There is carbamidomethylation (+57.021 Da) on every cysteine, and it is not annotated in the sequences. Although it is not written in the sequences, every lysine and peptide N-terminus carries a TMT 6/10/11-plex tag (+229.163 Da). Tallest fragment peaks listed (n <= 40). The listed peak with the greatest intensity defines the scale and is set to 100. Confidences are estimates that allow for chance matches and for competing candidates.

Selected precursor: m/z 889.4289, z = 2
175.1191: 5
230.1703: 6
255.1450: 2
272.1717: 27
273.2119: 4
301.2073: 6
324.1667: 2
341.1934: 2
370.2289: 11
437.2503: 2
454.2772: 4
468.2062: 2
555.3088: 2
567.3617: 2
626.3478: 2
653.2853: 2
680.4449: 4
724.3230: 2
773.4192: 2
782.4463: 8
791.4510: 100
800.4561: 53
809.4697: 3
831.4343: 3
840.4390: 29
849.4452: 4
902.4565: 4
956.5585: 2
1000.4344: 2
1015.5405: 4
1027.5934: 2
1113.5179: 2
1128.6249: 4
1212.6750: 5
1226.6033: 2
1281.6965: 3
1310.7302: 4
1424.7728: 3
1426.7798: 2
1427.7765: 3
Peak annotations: 175.12 is y1; 230.17 is whole tag; 255.15 is y2-NH3; 272.17 is y2; 273.21 is a1; 301.21 is b1; 341.19 is y3-H3PO4; 370.23 is b2-H3PO4; 454.28 is y4-H3PO4; 468.21 is b2; 555.31 is b4-H3PO4; 567.36 is y5-H3PO4; 626.35 is b5-H3PO4; 653.29 is b4; 680.44 is y6-H3PO4; 724.32 is b5; 773.42 is b6-H3PO4; 840.44 is precursor-H3PO4 2+; 902.46 is b7-H3PO4; 956.56 is y8-H3PO4; 1000.43 is b7; 1015.54 is b8-H3PO4; 1027.59 is y9-H3PO4; 1113.52 is b8; 1128.62 is b9-H3PO4; 1212.68 is y11-H3PO4; 1226.60 is b9
Suggested sequence: AS[Phospho]GQAFELILS[Phospho]PR [99%]
Modified residues: phosphorylation on S2 and phosphorylation on S11
Monoisotopic mass: 1776.8416 Da
Bonds covered: 9 of 12
Organism: Homo sapiens

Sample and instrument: The sample comes from Homo sapiens. Experimental condition: strain: NCI-H1155; material: cells; health: lung cancer cell line; dose: 1 µM; time: 3 h; extract: IMAC phosphopeptide enrichment; tmt channels: DMSO vehicle, foretinib, cabozantinib (duplicates each). Instrument: Q Exactive.